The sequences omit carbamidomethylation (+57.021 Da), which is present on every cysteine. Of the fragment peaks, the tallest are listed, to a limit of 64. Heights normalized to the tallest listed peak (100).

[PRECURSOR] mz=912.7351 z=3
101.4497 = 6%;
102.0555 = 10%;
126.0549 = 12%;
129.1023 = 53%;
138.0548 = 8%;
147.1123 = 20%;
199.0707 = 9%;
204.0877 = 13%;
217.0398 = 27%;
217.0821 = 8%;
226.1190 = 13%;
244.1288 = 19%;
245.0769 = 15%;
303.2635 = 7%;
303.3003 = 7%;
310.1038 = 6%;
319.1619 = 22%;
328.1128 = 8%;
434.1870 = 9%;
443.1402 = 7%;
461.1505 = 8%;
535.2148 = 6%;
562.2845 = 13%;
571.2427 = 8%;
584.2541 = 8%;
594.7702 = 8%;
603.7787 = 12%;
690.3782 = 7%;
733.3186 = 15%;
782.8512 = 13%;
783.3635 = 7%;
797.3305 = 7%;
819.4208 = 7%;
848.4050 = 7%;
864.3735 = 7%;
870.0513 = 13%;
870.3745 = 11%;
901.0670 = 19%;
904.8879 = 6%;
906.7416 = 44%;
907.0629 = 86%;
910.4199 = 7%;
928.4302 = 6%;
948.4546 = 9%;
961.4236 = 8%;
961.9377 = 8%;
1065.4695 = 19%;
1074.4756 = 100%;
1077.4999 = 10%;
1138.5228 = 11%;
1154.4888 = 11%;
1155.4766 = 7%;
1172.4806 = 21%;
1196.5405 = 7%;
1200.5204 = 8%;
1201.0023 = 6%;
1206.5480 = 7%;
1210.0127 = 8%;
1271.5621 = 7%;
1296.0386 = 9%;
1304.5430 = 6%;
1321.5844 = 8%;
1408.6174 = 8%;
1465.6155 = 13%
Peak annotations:
- y1 +K, 147.11
- y3 +GD, 319.16
- y4 +D, 434.19
- y5 +K, 562.28
- y6 +K, 690.38
- y7 +E, 819.42
- y8 +E, 948.45
- y9 +E, 1077.50
- y10 +E, 1206.55
- y10²⁺, 603.78
- y11 +D, 1321.58
- y12 +S, 1408.62
- y13 +G, 1465.62
- y13²⁺, 733.32
- y14²⁺ +V, 782.85
- y16²⁺ +ED, 904.89
- y17²⁺ +I, 961.42
- y19²⁺ +PE, 1074.48
- y20²⁺ +K, 1138.52
- b2 +ES, 217.08
- b4 +ED, 461.15
- b8, 928.43
- b10 +ED, 1172.48
- b11 +V, 1271.56
- y1-H2O, 129.10
- y2-H2O, 244.13
- y10-H2O²⁺, 594.77
- y11-NH3, 1304.54
- y19-H2O²⁺, 1065.47
- b2-H2O, 199.07
- b3-H2O, 328.11
- b4-H2O, 443.14
- b5-H2O, 571.24
- b7-H2O, 797.33
- b8-H2O, 910.42
- b10-H2O, 1154.49
- b10-NH3, 1155.48
- b21-H2O²⁺, 1200.52
- b21-NH3²⁺, 1201.00
- a1, 102.06
- p-NH3³⁺, 907.06
- ED internal, 245.08
- PEIED internal, 584.25
Peptide candidates:
1. ESEDKPEIEDVGSDEEEEKKDGDK: very high
Modifications: none
Theoretical neutral mass: 2735.1781 Da
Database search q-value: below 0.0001
Protein match: Heat shock protein HSP 90-alpha (HSP90AA1, P07900)
Position in protein: 251-274
Taxon: Homo sapiens
Residues the ladder does not order: E1-S2, E3-D4, P6-E7, E9-D10, G22-D23

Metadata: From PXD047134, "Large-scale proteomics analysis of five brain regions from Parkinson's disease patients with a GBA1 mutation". The sample was obtained from Homo sapiens. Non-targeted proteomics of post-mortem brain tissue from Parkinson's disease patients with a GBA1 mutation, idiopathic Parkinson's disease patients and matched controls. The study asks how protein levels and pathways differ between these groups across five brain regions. Sample conditions: material: brain tissue; clinical group: idiopathic Parkinson's disease. enzyme=trypsin. The mass spectrometer used was Q Exactive HF, with HCD as the fragmentation method.